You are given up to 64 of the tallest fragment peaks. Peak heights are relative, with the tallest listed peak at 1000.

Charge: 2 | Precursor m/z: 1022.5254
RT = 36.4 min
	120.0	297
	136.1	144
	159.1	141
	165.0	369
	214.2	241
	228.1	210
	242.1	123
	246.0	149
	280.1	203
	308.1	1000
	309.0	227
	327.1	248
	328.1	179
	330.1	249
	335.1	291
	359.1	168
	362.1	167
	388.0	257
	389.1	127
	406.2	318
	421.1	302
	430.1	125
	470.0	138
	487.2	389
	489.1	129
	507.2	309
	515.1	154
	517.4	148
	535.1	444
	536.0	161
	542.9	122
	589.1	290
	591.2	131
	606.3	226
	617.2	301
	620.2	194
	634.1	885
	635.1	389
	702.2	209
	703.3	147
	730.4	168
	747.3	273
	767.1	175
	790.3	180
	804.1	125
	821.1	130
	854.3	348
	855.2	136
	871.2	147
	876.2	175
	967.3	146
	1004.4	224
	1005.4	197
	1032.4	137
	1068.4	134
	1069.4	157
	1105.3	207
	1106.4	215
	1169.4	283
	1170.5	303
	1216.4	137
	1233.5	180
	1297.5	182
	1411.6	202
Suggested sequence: FC[+57.0215]LNVIQTTLSM[+15.9949]LTASTK
Estimated probability: 0.99
Other candidates: none found
Elemental formula: C88H150N22O29S2 | Calculated mass: 2043.0380 Da | Mass error: -0.9 ppm | Share of listed intensity explained: 43% | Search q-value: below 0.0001 | Organism: Drosophila melanogaster
Matched peaks: 280.1 a2+; 308.1 b2+; 335.1 y3+; 406.2 y4+; 421.1 b3+; 507.2 y5+; 535.1 b4+; 536.0 b4+ M+1; 606.3 a5+; 617.2 b5-NH3+; 620.2 y6+; 634.1 b5+; 635.1 b5+ M+1; 730.4 b6-NH3+; 747.3 b6+; 854.3 y8+; 855.2 y8+ M+1; 967.3 y9+; 1068.4 y10+; 1297.5 y12+

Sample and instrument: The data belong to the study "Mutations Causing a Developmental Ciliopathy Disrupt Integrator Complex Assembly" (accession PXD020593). Species listed for the study: Drosophila melanogaster and Homo sapiens. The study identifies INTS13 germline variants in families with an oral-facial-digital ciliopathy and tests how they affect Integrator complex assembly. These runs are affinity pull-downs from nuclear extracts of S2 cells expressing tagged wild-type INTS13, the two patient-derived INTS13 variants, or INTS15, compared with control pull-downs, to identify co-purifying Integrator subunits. Recorded for this sample: strain: S2. Protein digestion was performed with trypsin. Mass spectrometer: Orbitrap Fusion. Low-resolution MS/MS; allow 0.5 m/z on fragment masses.